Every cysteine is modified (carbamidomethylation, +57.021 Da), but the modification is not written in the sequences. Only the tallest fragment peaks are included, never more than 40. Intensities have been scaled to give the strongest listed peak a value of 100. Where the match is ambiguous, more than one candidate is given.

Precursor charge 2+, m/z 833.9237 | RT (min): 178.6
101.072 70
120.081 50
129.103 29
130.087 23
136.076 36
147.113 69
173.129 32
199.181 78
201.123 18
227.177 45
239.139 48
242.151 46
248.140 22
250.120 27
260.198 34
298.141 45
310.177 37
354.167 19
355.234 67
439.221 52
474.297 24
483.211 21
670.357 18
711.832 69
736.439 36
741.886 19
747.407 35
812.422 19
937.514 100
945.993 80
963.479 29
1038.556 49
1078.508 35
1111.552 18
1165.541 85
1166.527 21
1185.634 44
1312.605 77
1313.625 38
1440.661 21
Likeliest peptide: ILQFSDSESWDVIK (99%)
Theoretical neutral mass: 1665.8250 Da | Share of listed intensity explained: 53% | Backbone bonds with an ion: 9 of 13 | Source protein: Unconventional myosin-VIIb (MYO7B, Q6PIF6) | Location: 307-320
Matched peaks: 101.072 is Imm-Q | 120.081 is Imm-F | 129.103 is y1-H2O+ | 130.087 is y1-NH3+ | 147.113 is y1+ | 199.181 is a2+ | 227.177 is b2+ | 242.151 is internal LQ | 260.198 is y2+ | 355.234 is b3+ | 474.297 is y4+ | 711.832 is y12-H2O++ | 747.407 is y6+ | 963.479 is y8+ | 1078.508 is y9+ | 1165.541 is y10+ | 1312.605 is y11+ | 1440.661 is y12+

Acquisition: Sample organism: Homo sapiens. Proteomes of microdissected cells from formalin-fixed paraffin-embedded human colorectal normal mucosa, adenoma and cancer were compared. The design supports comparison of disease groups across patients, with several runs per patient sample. Sample details: material: colorectal tissue, microdissected cells (FFPE); clinical group: normal mucosa. The proteins were cleaved with trypsin. Method used for fragmentation: HCD.